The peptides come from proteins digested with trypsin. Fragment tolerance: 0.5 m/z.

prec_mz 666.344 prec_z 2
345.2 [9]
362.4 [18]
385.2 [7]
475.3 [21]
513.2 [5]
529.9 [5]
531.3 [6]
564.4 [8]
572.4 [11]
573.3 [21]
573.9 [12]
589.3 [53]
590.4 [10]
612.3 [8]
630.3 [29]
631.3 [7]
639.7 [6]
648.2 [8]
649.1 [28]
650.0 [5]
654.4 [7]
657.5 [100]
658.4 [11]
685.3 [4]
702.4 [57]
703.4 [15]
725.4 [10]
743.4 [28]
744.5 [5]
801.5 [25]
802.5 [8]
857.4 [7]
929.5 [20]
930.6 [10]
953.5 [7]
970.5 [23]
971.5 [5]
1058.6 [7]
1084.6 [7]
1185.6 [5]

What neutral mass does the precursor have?
The calculation (m/z − 1.00728) × 2 returns 1330.673 Da.

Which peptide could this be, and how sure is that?
1. DASEQVLNLNTK	99%

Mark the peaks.
precursor-H2O++ 657.5, y6+ 702.4, y5+ 589.3, b6+ 630.3, b7+ 743.4, y7+ 801.5, b9+ 970.5, y10++ 573.3, y4+ 475.3, y8+ 929.5, y3+ 362.4, y6+ isotope 703.4, y5+ isotope 590.4, b7-H2O+ 725.4, y8+ isotope 930.6, y3-NH3+ 345.2, b6-H2O+ 612.3, y10-H2O++ 564.4, y7+ isotope 802.5, b10+ 1084.6, b9-NH3+ 953.5, y9+ 1058.6, b4-H2O+ 385.2, b8+ 857.4, b6+ isotope 631.3, b5+ 531.3, b7+ isotope 744.5, b9+ isotope 971.5, y9++ 529.9, b5-H2O+ 513.2, b11+ 1185.6

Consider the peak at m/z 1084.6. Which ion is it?
m/z 1084.6 represents b10+, namely the first 10 residues (DASEQVLNLN), charge 1+.

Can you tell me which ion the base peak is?
The identity of the m/z 657.5 peak is precursor-H2O++: the whole peptide after loss of water.

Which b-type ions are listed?
b5, b6, b7, b8, b9, b10 and b11.

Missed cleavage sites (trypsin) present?
No missed cleavages.